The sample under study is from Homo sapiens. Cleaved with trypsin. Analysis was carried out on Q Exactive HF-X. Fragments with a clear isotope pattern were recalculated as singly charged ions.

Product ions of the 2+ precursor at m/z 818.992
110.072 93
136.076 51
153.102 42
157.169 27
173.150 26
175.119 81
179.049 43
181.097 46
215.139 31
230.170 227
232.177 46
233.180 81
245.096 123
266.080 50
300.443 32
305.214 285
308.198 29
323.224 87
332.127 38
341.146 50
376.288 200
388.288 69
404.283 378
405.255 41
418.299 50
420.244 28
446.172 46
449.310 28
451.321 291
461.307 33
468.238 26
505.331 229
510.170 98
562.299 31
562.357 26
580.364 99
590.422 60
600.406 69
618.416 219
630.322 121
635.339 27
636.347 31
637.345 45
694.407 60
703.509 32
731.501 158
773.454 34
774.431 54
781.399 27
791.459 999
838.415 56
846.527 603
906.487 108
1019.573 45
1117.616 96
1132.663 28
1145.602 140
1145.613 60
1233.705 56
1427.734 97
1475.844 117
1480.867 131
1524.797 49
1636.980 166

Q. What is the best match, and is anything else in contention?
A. [+304.2071]-VTLLDPNEK[+304.2071] 99%

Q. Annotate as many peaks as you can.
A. 215.14 TL internal | 305.21 cleaved tag | 341.15 PNE internal | 376.29 a1 | 404.28 b1 | 451.32 y1 | 505.33 b2 | 562.36 y2-H2O | 580.36 y2 | 590.42 a3 | 600.41 b3-H2O | 618.42 b3 | 694.41 y3 | 703.51 a4 | 731.50 b4 | 773.45 y4-H2O | 774.43 y4-NH3 | 791.46 y4 | 846.53 b5 | 906.49 y5 | 1019.57 y6 | 1132.66 y7 | 1233.71 y8 | 1636.98 prec

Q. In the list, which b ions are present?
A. b1, b2, b3, b4 and b5.